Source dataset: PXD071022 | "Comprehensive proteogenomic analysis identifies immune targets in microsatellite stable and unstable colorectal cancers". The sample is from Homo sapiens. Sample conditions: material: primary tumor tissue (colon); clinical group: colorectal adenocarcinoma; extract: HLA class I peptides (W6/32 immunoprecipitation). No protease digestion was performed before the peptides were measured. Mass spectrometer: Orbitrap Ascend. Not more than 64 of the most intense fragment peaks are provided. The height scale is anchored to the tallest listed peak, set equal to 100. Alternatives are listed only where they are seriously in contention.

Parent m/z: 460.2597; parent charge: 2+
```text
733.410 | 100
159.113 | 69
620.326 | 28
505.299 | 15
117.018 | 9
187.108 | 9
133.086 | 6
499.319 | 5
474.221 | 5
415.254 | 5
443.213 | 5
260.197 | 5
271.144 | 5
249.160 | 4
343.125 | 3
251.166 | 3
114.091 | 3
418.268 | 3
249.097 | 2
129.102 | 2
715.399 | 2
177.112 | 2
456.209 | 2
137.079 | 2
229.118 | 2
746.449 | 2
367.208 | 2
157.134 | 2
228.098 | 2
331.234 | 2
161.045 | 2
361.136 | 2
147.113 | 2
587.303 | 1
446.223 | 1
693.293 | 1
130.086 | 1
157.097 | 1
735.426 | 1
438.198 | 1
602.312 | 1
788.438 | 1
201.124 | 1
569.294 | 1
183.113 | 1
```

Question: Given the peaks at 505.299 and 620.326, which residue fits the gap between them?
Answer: A gap of 115.027 fits aspartate (D), residue mass 115.027.

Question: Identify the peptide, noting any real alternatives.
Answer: SVLDSSALK
How sure: high

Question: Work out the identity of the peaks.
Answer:
ion	m/z
y1-H2O	129.102
y1-NH3	130.086
y1	147.113
a2	159.113
b2	187.108
y4-NH3²⁺	201.124
internal-LD	229.118
y2	260.197
y3	331.234
internal-DSSA	361.136
y7²⁺	367.208
y4	418.268
y5	505.299
y6-H2O	602.312
y6	620.326
y7-H2O	715.399
y7	733.410

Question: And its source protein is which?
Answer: Uncharacterized protein KIAA1671 (KIAA1671, Q9BY89), residues 1636 to 1644.

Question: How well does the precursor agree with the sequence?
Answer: The calculated m/z comes out at 460.2584, for an error of +2.9 ppm.